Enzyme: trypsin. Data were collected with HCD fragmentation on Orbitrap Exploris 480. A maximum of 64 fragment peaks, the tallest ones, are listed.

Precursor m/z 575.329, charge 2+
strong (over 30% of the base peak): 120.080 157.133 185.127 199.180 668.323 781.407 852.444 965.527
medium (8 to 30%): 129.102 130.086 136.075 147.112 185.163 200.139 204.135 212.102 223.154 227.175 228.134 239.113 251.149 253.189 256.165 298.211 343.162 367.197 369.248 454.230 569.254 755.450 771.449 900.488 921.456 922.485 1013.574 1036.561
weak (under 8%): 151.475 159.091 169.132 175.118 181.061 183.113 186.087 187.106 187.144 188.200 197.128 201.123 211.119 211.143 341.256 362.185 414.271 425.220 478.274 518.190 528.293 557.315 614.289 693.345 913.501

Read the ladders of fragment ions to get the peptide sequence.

The precursor appears at m/z 575.329 with charge 2+; its neutral mass is 1148.643 Da.

The y ladder begins at 19.018 (water plus a proton) and is read from the C-terminus:
y1 147.112: +128.094 = K
y2 204.135: +57.023 = G
y3 367.197: +163.062 = Y
y4 454.230: +87.033 = S
y5 569.254: +115.024 = D
y6 668.323: +99.069 = V
y7 781.407: +113.084 = L/I
y8 852.444: +71.037 = A
y9 965.527: +113.083 = L/I
y10 1036.561: +71.034 = A
Beyond the last y ion, up to the whole peptide (MH+): 113.09 = L/I

From a start of one proton (1.007), the b ions read from the N-terminal end:
b2 185.127: +184.120 = tentatively A + L/I, order unknown
b3 298.211: +113.084 = L/I
b4 369.248: +71.037 = A

Peptide matched to the spectrum: IALALVDSYGK, computed mass 1148.644 Da. Telling L from I takes more than these masses.

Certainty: 0.99
Fragment annotation: 129.102 y1-H2O, 130.086 y1-NH3, 136.075 Imm-Y, 147.112 y1, 157.133 a2, 185.127 b2, 187.106 y2-NH3, 204.135 y2, 256.165 int. ALA, 298.211 b3, 341.256 a4, 367.197 y3, 369.248 b4, 454.230 y4, 569.254 y5, 668.323 y6, 781.407 y7, 852.444 y8, 965.527 y9, 1036.561 y10